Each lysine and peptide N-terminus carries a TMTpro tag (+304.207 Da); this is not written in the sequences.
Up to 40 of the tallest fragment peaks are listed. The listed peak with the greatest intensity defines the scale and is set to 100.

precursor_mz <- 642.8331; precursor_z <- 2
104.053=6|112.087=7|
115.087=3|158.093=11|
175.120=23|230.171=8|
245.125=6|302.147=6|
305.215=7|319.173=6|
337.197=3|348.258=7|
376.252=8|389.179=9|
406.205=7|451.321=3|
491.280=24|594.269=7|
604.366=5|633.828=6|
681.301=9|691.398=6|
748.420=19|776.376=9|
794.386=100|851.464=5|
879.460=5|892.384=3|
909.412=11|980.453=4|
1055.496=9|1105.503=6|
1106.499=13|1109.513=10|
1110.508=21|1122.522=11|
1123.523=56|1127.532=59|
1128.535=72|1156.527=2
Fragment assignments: 104.053 M immonium | 112.087 R-NH3 immonium | 158.093 y1-NH3 | 175.120 y1 | 245.125 y2-NH3 | 302.147 y3-NH3 | 305.215 cleaved tag | 319.173 y3 | 348.258 a1 | 376.252 b1 | 389.179 y4-NH3 | 406.205 y4 | 491.280 b2 | 594.269 y6 | 604.366 b3 | 633.828 precursor-H2O^2+ | 681.301 y7 | 691.398 b4 | 748.420 b5 | 776.376 y8-H2O | 794.386 y8 | 851.464 a6 | 879.460 b6 | 892.384 y9-NH3 | 909.412 y9
Top candidate: ADLSGMSGSR
Certainty: 0.99
Modifications: only the fixed ones | Elemental formula: C45[13C]7H90N14[15N]2O19S | Bonds covered: 8 of 9 | Order taken from the database: G8-S9

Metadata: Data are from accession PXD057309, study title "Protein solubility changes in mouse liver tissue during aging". Source species: Mus musculus. Sample details: run type: fraction series; material: liver; fraction: 31. Digestion protease: trypsin. Fragmentation: HCD; instrument: Orbitrap Exploris 480.